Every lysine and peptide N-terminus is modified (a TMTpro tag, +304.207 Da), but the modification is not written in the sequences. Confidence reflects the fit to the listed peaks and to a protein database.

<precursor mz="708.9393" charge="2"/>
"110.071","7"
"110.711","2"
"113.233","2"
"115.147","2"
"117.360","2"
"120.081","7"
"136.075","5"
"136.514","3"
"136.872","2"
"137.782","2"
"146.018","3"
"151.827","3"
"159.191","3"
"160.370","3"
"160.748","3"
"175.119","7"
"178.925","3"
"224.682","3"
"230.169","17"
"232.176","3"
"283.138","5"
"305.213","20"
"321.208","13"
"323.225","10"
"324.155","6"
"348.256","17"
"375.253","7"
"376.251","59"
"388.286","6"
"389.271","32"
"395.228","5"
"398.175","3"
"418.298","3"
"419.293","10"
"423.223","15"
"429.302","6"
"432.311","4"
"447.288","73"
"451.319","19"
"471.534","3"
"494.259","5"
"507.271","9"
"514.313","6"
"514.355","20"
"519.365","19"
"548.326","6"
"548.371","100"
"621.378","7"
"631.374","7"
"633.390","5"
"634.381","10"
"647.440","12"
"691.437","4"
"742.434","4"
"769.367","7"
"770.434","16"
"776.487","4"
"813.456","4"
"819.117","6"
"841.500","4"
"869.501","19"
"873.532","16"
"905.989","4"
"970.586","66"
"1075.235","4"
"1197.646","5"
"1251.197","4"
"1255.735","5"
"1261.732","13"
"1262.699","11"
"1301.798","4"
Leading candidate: AAPPEVPK
Confidence in the match: confident
Also possible: none found
Calculated mass: 1415.8633 Da; Precursor error: +0.5 ppm; Protein match: Solute carrier family 38 member 10 (Slc38a10, Q5I012); Protein positions: 858-865; Taxon: Mus musculus; Observed mass: 1415.864 Da; Order taken from the database: none
Marked peaks:
intact tag 305.213
int(PPE) 324.155
a1 348.256
b1 376.251
a2 419.293
int(PPEV) 423.223
b2 447.288
y1 451.319
y2 548.371
y3 647.440
b5 770.434
y4 776.487
b6 869.501
y5 873.532
y6 970.586

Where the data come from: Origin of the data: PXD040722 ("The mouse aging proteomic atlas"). Sample: Mus musculus. Proteomic atlas of aging across eight mouse tissues (aorta, brain, heart, kidney, liver, lung, gastrocnemius muscle, abdominal skin) from male mice aged 6, 15, 24 and 30 months, with 4 biological replicates per age. Whole-tissue lysates and, for five tissues, a low-soluble protein-enriched fraction were analysed with TMT16plex labelling, so each multiplexed run combines all ages. Sample conditions: strain: C57BL/6J; genotype: wild type; mixed in run: ages 6, 15, 24 and 30 months. Proteins were digested with trypsin. Note that the instrument was Orbitrap Fusion Lumos.